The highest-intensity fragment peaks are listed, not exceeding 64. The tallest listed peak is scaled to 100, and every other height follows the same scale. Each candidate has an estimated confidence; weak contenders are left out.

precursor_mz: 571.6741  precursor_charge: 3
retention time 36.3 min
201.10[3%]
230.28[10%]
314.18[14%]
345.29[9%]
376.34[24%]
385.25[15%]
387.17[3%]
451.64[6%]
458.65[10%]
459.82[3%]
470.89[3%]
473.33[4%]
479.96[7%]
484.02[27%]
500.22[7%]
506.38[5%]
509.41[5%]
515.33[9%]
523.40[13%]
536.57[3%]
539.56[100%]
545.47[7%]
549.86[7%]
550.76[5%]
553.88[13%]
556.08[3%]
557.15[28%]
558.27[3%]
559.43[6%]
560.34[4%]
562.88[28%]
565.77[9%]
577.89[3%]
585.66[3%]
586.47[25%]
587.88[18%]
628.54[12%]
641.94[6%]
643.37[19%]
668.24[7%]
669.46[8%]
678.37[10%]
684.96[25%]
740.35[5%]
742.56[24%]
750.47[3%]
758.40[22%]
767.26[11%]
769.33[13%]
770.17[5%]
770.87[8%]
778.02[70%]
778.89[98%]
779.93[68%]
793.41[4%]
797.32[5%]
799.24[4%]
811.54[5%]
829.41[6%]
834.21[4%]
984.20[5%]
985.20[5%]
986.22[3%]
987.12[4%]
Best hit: [TMT6plex]-DITK[TMT6plex]EEYK[TMT6plex]
Estimated probability: 95%
Modifications: a TMT 6/10/11-plex tag on the N-terminus, a TMT 6/10/11-plex tag on K4 and a TMT 6/10/11-plex tag on K8
Elemental formula: C69[13C]12H132N13[15N]3O23
Matched intensity: 24%
Backbone bonds with an ion: 6 of 7
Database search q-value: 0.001
Measured neutral mass: 1712.000 Da
Interpreted peaks: y1 376.34 | y2 539.56 | y6^2 628.54 | y7^2 684.96 | b1 345.29 | b3 559.43 | b5^2 523.40 | b6^2 587.88 | b2 or b4^2 458.65

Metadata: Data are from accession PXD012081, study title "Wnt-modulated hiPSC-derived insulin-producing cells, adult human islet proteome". The sample derives from Homo sapiens. Proteins were subjected to digestion with trypsin. Setup: Orbitrap Fusion, CID. Expect fragment mass errors of up to 0.5 m/z.